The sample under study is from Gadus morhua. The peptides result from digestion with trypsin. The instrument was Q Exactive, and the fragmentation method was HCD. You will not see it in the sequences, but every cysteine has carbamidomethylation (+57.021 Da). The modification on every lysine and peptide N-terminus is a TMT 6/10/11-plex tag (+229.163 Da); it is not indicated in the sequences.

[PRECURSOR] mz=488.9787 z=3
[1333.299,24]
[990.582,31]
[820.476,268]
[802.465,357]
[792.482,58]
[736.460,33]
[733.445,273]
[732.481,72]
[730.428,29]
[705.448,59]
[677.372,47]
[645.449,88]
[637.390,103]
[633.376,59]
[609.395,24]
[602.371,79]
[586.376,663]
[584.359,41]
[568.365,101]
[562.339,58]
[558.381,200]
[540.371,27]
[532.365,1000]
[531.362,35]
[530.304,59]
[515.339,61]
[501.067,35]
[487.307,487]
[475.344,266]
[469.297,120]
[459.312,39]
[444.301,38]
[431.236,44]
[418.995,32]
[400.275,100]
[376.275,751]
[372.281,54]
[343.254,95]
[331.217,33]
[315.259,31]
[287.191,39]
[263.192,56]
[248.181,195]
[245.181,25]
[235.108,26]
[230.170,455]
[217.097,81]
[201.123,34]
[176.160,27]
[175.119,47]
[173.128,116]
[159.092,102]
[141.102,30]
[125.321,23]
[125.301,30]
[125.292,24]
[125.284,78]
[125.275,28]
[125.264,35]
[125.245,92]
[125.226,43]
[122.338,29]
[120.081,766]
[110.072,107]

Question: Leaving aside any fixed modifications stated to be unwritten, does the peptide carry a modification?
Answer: None.

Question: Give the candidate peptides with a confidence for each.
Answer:
1. GISVFSIGVK: 99%

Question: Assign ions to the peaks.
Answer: 376.275 (y1), 475.344 (y2), 532.365 (y3), 645.449 (y4), 732.481 (y5), 287.191 (b1), 400.275 (b2), 487.307 (b3), 586.376 (b4), 733.445 (b5), 820.476 (b6), 990.582 (b8), 515.339 (y3-NH3), 469.297 (b3-H2O), 568.365 (b4-H2O), 802.465 (b6-H2O), 372.281 (a2), 459.312 (a3), 558.381 (a4), 705.448 (a5), 792.482 (a6), 173.128 (int(IS-CO)), 201.123 (int(IS)), 217.097 (int(FS-H2O)), 235.108 (int(FS)), 120.081 (immonium F), 230.170 (cleaved tag)

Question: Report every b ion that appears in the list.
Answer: b1, b2, b3, b4, b5, b6 and b8.

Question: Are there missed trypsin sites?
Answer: No missed sites.